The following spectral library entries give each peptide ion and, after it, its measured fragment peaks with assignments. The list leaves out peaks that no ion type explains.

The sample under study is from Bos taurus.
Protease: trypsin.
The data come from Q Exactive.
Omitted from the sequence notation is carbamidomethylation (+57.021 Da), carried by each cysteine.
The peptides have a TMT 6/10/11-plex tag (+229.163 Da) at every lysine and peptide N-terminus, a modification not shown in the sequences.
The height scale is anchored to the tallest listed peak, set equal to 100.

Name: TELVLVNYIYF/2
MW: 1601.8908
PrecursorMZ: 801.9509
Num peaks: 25
102.055 2 immonium E
120.081 15 immonium F
136.076 100 immonium Y
166.086 3 y1
185.165 2 internal-LV-CO
213.160 3 internal-LV
214.118 7 internal-VN
230.170 16 cleaved tag
249.159 6 internal-YI-CO
250.118 5 internal-NY-CO
277.155 2 internal-YI
278.113 2 internal-NY
327.202 2 internal-LVN
329.149 9 y2
331.219 2 b1
391.197 1 internal-NYI
460.260 8 b2
573.344 16 b3
644.420 2 a4
672.412 38 b4
757.499 1 a5
785.496 38 b5
884.566 16 b6
998.606 18 b7
1161.673 5 b8
Estimated confidence: almost certain, 99%

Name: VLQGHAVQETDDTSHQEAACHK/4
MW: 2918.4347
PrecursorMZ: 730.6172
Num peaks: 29
101.071 6 immonium Q
110.072 100 immonium H
171.113 4 internal-AV
230.170 39 cleaved tag
257.171 6 y2^2
329.239 4 b1
376.275 20 y1
382.735 56 b5^2
418.253 35 b6^2
442.323 6 b2
467.787 14 b7^2
513.335 16 y2
531.814 8 b8^2
570.382 10 b3
596.338 5 b9^2
605.300 5 y8^2
627.403 26 b4
673.367 9 y3
726.362 5 precursor-NH3^4
744.406 10 y4
761.885 4 b12^2
764.463 7 b5
815.441 8 y5
835.498 5 b6
864.893 5 y13^2
929.412 4 y14^2
944.483 7 y6
984.935 6 y15-NH3^2
1042.978 6 y16^2
Estimated confidence: almost certain, 99%

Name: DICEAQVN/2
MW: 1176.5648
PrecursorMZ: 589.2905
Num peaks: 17
101.071 25 immonium Q
102.055 28 immonium E
133.044 16 immonium C(cam)
133.061 54 y1
215.102 6 y2-NH3
230.170 100 cleaved tag
232.129 14 y2
345.197 36 b1
430.287 14 a2
458.281 37 b2
618.311 37 b3
719.360 21 a4
747.354 78 b4
790.393 8 a5
818.390 39 b5
918.452 11 a6
946.446 27 b6
Estimated confidence: almost certain, 99%